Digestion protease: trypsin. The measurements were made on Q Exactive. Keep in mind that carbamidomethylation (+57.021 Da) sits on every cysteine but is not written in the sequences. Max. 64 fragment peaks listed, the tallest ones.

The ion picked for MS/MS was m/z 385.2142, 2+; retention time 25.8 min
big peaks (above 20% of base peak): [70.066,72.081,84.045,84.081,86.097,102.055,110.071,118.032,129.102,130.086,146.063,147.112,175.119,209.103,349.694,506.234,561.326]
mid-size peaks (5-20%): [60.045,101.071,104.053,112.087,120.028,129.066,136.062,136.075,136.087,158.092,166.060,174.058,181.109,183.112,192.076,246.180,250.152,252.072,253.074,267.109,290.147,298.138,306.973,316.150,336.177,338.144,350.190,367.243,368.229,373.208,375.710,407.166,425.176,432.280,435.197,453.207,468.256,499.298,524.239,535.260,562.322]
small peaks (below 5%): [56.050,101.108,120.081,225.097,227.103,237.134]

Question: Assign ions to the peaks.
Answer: y1 +K = 147.11 | y2 +V = 246.18 | y4 +SV = 432.28 | y5 +E = 561.33 | y6++ +H = 349.69 | b2 +AH = 209.10 | b3 +E = 338.14 | b4 +S = 425.18 | b5 +V = 524.24 | y1-H2O = 129.10 | y1-NH3 = 130.09 | b4-H2O = 407.17 | b5-H2O = 506.23 | a2 = 181.11 | int ESV-H2O = 298.14 | int ESV = 316.15 | int HESV = 453.21 | imm S = 60.05 | imm V = 72.08 | imm E-H2O = 84.05 | imm K-NH3 = 84.08 | imm K = 101.11 | imm E = 102.06 | imm H = 110.07

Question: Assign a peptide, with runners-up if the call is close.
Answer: AHESVVK - 0.99